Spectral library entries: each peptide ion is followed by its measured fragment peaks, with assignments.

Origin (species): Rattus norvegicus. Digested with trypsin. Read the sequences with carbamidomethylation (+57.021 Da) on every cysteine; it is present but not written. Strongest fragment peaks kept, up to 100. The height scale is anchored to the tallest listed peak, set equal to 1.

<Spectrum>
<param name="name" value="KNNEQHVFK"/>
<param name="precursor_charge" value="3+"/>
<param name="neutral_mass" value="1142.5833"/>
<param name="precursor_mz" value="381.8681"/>
<mass>101.071 101.108 102.055 110.071 112.075 120.081 129.065 129.102 130.086 139.086 141.102 147.112 164.118 167.044 175.118 181.096 184.071 195.039 209.139 212.066 219.149 221.103 226.118 229.093 235.118 237.134 249.097 265.656 268.953 276.170 277.153 294.180 301.140 321.173 340.160 341.108 348.166 353.665 358.134 362.178 362.939 365.191 366.192 367.663 376.176 377.155 393.249 395.166 469.202 486.229 503.256 530.306 580.232 583.316 597.261 606.224 641.339 734.320 751.345</mass>
<rel_int>0.08 0.05 0.11 1.00 0.03 0.39 0.03 0.69 0.36 0.05 0.02 0.37 0.03 0.04 0.04 0.04 0.06 0.03 0.12 0.07 0.07 0.06 0.07 0.08 0.02 0.16 0.09 0.03 0.03 0.04 0.03 0.23 0.03 0.03 0.04 0.03 0.03 0.07 0.06 0.04 0.03 0.03 0.06 0.06 0.04 0.04 0.09 0.04 0.03 0.03 0.03 0.05 0.03 0.04 0.07 0.03 0.03 0.03 0.07</rel_int>
<assignment>"imm Q" "a1" "imm E" "imm H" "" "imm F" "" "y1-18" "y1-17" "" "" "y1" "" "" "" "" "" "" "HV-28 internal" "" "" "" "b2-17" "NN internal" "" "HV internal" "" "y4^2" "" "y2-18" "y2-17" "y2" "" "y5-17^2" "b3-17" "" "" "" "NNE internal" "" "" "QHV internal" "" "b6-17^2" "b6^2" "EQH-18 internal" "y3" "EQH internal" "b4-17" "b4" "" "y4" "" "" "b5-17" "" "y5-17" "b6-17" "b6"</assignment>
</Spectrum>
Est. probability: 99%

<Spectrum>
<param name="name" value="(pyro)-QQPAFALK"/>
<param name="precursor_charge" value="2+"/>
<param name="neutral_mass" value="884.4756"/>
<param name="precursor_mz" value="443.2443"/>
<mass>101.071 110.071 120.081 129.066 129.102 130.086 136.075 141.102 147.112 157.133 167.081 169.097 175.118 185.128 186.123 191.117 195.076 212.102 219.112 223.071 240.097 240.133 242.186 244.165 251.102 260.196 282.180 287.175 288.169 290.149 292.128 309.155 316.164 320.123 323.699 331.233 332.196 337.149 353.217 359.206 375.238 387.201 391.160 403.234 408.187 472.291 478.301 500.285 518.296 549.338 646.390</mass>
<rel_int>0.03 0.01 0.16 1.00 0.28 0.26 0.04 0.28 0.41 0.06 0.06 0.48 0.01 0.03 0.02 0.08 0.23 0.24 0.21 0.07 0.27 0.03 0.04 0.02 0.02 0.23 0.01 0.01 0.04 0.15 0.07 0.03 0.36 0.05 0.10 0.23 0.02 0.10 0.02 0.13 0.01 0.40 0.02 0.01 0.03 0.09 0.21 0.05 0.01 0.18 0.21</rel_int>
<assignment>"imm Q" "" "imm F" "" "y1-18" "y1-17" "" "" "y1" "" "" "" "" "" "" "" "" "a2" "" "b2-17" "b2" "" "y2-18" "" "" "y2" "" "" "" "AFA internal" "" "a3" "PAF internal" "b3-17" "y6^2" "y3" "FAL internal" "b3" "" "" "" "PAFA internal" "b4-17" "AFAL internal" "b4" "" "y4" "PAFAL internal" "" "y5" "y6"</assignment>
</Spectrum>
Est. probability: 99%